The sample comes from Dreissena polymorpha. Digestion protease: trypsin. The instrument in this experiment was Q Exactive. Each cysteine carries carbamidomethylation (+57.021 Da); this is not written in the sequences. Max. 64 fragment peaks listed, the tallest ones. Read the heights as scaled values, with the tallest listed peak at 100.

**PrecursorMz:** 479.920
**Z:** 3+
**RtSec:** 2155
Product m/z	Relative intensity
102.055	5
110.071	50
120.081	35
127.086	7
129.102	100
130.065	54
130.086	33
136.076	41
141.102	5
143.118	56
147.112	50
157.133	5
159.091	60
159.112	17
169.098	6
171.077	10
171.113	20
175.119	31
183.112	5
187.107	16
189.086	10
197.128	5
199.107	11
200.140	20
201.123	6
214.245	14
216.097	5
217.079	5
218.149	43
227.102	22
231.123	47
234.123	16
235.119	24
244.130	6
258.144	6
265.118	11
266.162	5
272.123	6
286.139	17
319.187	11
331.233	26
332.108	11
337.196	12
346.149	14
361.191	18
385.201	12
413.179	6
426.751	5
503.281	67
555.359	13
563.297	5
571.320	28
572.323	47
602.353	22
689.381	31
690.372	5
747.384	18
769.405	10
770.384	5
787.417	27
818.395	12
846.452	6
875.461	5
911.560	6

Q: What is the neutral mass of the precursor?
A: Using (m/z − 1.00728) × 3, the mass is 1436.738 Da.

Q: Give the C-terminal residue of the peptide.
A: Lysine (K).

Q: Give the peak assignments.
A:
ion	m/z
immonium E	102.055
immonium H	110.071
y1-H2O	129.102
y1-NH3	130.086
y1	147.112
immonium W	159.091
b2-NH3	183.112
b2	200.140
y2-NH3	201.123
y2	218.149
int(SVG)	244.130
int(VGD)	272.123
int(GDI)	286.139
b3-H2O	319.187
y3	331.233
b3	337.196
int(PEW)	413.179
y5	503.281
b5	563.297
y6	602.353
y7	689.381
b7-H2O	818.395
y8	875.461

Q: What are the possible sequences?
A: {"AKHPEWSVGDIAK": "near certain, 99%"}

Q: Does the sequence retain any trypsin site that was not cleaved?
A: 1 altogether: after K2.

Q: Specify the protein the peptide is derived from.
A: HMG box domain-containing protein (DPMN_112028, A0A9D4QPJ6), residues 117 to 129.

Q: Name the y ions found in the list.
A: y1, y2, y3, y5, y6, y7 and y8.